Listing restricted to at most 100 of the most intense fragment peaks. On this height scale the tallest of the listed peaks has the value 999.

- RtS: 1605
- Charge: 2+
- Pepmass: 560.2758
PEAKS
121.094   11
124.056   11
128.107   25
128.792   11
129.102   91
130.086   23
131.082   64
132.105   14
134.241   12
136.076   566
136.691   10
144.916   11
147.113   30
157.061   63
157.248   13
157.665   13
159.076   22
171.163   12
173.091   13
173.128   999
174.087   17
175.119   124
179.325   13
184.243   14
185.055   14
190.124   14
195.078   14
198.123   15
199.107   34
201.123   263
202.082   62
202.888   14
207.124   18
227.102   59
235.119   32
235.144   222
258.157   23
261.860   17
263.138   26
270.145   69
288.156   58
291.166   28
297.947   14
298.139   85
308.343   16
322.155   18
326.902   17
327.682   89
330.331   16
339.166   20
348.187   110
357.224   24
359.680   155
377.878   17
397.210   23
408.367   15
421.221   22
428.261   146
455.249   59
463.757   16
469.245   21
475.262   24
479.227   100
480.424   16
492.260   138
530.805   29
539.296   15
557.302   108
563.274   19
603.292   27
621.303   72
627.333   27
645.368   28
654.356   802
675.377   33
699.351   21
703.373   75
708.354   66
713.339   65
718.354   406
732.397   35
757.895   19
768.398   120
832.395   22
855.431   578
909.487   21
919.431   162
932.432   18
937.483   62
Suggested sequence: SISNPEAVM[Oxidation]R (confidence 99%)
PTMs: oxidation on M9
Calculated monoisotopic mass: 1118.5390 Da
Error: -1.8 ppm
Matched intensity: 63%
Backbone bonds with an ion: 8 of 9
Residues the ladder does not order: S1-I2
Fragment matches: 173.128 a2, 175.119 y1, 201.123 b2, 258.157 y2-CH4SO, 270.145 b3-H2O, 288.156 b3, 298.139 internal PEA, 322.155 y2, 327.682 y6-CH4SO++, 357.224 y3-CH4SO, 359.680 y6++, 397.210 internal PEAV, 421.221 y3, 428.261 y4-CH4SO, 492.260 y4, 557.302 y5-CH4SO, 603.292 y5-H2O, 621.303 y5, 654.356 y6-CH4SO, 718.354 y6, 768.398 y7-CH4SO, 832.395 y7, 855.431 y8-CH4SO, 919.431 y8

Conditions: Peptides were generated by digestion with trypsin. Run on Orbitrap Fusion.